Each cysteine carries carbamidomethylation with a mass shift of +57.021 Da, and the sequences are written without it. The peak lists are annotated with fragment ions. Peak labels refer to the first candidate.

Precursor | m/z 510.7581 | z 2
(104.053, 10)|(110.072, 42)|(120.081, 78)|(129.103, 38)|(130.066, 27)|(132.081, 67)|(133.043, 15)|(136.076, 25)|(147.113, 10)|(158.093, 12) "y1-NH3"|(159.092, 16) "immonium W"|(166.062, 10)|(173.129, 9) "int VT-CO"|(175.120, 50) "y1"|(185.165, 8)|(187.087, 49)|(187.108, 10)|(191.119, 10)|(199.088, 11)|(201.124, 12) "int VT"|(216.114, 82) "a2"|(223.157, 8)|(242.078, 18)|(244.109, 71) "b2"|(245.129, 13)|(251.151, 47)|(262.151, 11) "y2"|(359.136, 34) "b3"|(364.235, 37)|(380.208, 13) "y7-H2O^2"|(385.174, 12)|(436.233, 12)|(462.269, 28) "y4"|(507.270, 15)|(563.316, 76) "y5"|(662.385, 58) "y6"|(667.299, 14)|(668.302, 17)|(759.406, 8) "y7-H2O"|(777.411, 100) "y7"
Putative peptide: GWDVTSISR
Estimated confidence: confident
Molecular formula: C44H69N13O15; Theoretical neutral mass: 1019.5036 Da; Precursor error: -1.9 ppm; Explained intensity: 49%; Cleavages seen: 6 of 8; From protein: NAD dependent epimerase/dehydratase (NCU00360, Q7RZK6); Protein positions: 29-37; Precursor neutral mass: 1019.502 Da; Order not fixed by the main ion series: G1-W2, S6-I7

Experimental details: The specimen is from Neurospora crassa. Recorded for this sample: strain: FGSC 2489; genotype: wild type; medium: Vogel's salts, pre-grown on 2% sucrose; treatment: cellobiose; dose: 0.5%; time: 2 minute. Proteins were proteolysed with trypsin. Spectrometer: Q Exactive.